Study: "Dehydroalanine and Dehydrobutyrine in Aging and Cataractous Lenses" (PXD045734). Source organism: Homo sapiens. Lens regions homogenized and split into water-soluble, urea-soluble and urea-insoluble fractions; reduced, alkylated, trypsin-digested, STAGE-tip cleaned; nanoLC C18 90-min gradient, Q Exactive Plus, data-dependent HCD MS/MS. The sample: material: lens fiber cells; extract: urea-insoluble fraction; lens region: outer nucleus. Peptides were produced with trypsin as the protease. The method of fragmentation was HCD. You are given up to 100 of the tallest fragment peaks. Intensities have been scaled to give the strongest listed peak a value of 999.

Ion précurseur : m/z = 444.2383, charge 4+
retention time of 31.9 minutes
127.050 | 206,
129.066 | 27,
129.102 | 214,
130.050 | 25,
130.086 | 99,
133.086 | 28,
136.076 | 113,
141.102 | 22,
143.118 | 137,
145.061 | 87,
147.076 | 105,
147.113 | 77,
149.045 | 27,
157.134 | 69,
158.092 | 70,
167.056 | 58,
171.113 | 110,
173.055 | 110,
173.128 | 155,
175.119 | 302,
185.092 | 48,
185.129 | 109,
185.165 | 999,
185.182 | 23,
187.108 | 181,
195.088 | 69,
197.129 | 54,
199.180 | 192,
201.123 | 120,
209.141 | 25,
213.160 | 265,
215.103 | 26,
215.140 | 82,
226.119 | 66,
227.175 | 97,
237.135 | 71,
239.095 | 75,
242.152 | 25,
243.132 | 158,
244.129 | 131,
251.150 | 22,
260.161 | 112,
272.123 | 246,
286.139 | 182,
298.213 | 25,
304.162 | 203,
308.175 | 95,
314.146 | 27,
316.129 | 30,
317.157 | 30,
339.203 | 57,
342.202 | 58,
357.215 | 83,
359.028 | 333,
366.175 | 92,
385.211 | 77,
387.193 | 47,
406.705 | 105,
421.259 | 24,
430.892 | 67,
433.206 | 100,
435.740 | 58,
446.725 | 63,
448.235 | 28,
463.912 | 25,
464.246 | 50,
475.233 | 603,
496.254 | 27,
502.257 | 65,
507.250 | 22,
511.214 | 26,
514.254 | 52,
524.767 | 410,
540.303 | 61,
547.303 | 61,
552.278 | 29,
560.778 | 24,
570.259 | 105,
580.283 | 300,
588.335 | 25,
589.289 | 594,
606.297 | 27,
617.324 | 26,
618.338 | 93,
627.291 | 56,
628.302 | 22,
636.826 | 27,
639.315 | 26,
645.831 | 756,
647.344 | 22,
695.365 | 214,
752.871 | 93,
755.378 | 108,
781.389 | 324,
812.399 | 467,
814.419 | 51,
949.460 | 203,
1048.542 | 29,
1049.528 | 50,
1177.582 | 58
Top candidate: VLGDVIEVHGKH(cam)EER
Estimated probability: 0.80
Other candidates: VLGDVIEVHGK(cam)HEER, 0.10
Species: Homo sapiens
Ion assignments for the leading candidate:
175.119: y1 +R
304.162: y2 +E
433.206: y3 +E
627.291: y4 +H(cam)
314.146: y4++
755.378: y5 +K
812.399: y6 +G
406.705: y6++
949.460: y7 +H
475.233: y7++
317.157: y7+++
524.767: y8++ +V
1177.582: y9 +E
589.289: y9++
645.831: y10++ +I
430.892: y10+++
695.365: y11++ +V
463.912: y11+++
752.871: y12++ +D
502.257: y12+++
781.389: y13++ +G
213.160: b2 +VL
385.211: b4 +GD
158.092: y1-NH3
580.283: y9-H2O++
636.826: y10-H2O++
185.165: a2
357.215: a4
143.118: LG-CO internal
145.061: GD-CO internal
171.113: LG internal
173.055: GD internal
187.108: DV-CO internal
195.088: HG internal
209.141: VH-CO internal
215.103: DV internal
215.140: IE-CO internal
237.135: VH internal
243.132: IE internal
272.123: GDV internal
286.139: LGD internal
342.202: VIE internal
366.175: EVH internal